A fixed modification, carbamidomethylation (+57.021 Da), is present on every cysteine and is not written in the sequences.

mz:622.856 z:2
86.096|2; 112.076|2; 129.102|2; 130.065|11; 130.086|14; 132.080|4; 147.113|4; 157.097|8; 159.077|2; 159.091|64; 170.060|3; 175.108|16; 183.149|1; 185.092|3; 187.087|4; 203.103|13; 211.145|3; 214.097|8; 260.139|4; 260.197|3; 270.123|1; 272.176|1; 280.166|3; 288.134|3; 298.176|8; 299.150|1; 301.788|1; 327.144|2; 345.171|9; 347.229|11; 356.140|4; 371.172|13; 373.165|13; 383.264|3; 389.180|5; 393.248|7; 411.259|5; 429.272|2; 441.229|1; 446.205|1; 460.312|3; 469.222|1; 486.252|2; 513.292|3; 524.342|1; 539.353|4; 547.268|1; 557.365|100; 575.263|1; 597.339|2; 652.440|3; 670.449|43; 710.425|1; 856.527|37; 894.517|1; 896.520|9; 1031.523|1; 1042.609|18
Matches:
1. TTWWIPLSLK, 99%
Modified residues: none; Molecular formula: C62H93N13O14; Calculated monoisotopic mass: 1243.6965 Da; From protein: Leukotriene A-4 hydrolase homolog (SMACR_09169, A0A8S9A0X3)
Matched peaks: 147.113 y1 | 260.197 y2 | 347.229 y3 | 460.312 y4 | 557.365 y5 | 670.449 y6 | 856.527 y7 | 1042.609 y8 | 203.103 b2 | 389.180 b3 | 575.263 b4 | 129.102 y1-18 | 130.086 y1-17 | 539.353 y5-18 | 652.440 y6-18 | 513.292 y8-17^2 | 185.092 b2-18 | 371.172 b3-18 | 175.108 a2 | 547.268 a4 | 183.149 IP-28 internal | 211.145 IP internal | 260.139 TW-28 internal | 270.123 TW-18 internal | 280.166 PLS-18 internal | 288.134 TW internal | 298.176 PLS internal | 345.171 WW-28 internal | 373.165 WW internal | 411.259 IPLS internal | 486.252 WWI internal | 86.096 Imm-L/I | 159.091 Imm-W

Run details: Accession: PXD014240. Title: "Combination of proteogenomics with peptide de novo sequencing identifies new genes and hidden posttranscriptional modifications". Species sampled: Sordaria macrospora. Experimental condition: strain: R19027 (wild type); genotype: wild type; genome: PRJNA391581; material: mycelium; time: 7 days; medium: BMM liquid medium; method: trypsin digestion, pH 8. Digestion of the proteins employed trypsin.